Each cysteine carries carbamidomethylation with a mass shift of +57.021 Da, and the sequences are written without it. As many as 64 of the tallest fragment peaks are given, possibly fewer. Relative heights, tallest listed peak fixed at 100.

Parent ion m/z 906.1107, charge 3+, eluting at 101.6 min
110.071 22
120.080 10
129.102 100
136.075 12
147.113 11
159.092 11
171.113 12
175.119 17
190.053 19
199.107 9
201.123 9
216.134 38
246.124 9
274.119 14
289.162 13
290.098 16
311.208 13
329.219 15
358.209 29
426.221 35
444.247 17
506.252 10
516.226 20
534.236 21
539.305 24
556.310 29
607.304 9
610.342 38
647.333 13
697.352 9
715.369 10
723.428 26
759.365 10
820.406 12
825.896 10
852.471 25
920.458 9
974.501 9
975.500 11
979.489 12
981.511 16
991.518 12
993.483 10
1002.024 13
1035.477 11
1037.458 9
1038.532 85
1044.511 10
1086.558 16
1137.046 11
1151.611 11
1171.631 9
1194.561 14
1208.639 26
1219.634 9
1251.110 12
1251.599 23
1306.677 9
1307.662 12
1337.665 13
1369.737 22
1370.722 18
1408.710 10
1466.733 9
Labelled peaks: [(110.071, "immonium H"), (120.080, "immonium F"), (159.092, "immonium W"), (171.113, "internal GI"), (175.119, "y1+"), (199.107, "b2-NH3+"), (216.134, "b2+"), (289.162, "y2+"), (311.208, "b3-H2O+"), (329.219, "b3+"), (426.221, "y3+"), (444.247, "b4+"), (539.305, "y4+"), (610.342, "y5+"), (723.428, "y6+"), (759.365, "b6+"), (852.471, "y7+"), (979.489, "y17++"), (981.511, "y8+"), (1038.532, "y9+"), (1137.046, "y19++"), (1151.611, "y10+"), (1194.561, "y20++"), (1208.639, "y11+"), (1251.110, "y21++"), (1466.733, "y13+")]
Best hit: SKLDWESFKEEEGIGEELAIHNR
Estimated confidence: high
Formula: C119H182N32O41
Calculated monoisotopic mass: 2715.3140 Da
Precursor mass error: -1.4 ppm
Share of listed intensity explained: 47%
Cleavages seen: 16 of 22
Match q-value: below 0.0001
Observed mass: 2715.310 Da

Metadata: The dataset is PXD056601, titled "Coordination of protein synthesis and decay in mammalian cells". The sample was obtained from Mus musculus. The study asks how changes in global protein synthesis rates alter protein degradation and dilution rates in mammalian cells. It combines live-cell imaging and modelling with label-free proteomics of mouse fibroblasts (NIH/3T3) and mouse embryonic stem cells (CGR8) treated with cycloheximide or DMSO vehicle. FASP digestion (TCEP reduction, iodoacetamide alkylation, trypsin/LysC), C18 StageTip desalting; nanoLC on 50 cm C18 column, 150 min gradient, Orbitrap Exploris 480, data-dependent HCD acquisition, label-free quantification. Digest: trypsin. Instrument used: Orbitrap Exploris 480. Fragmentation used: HCD.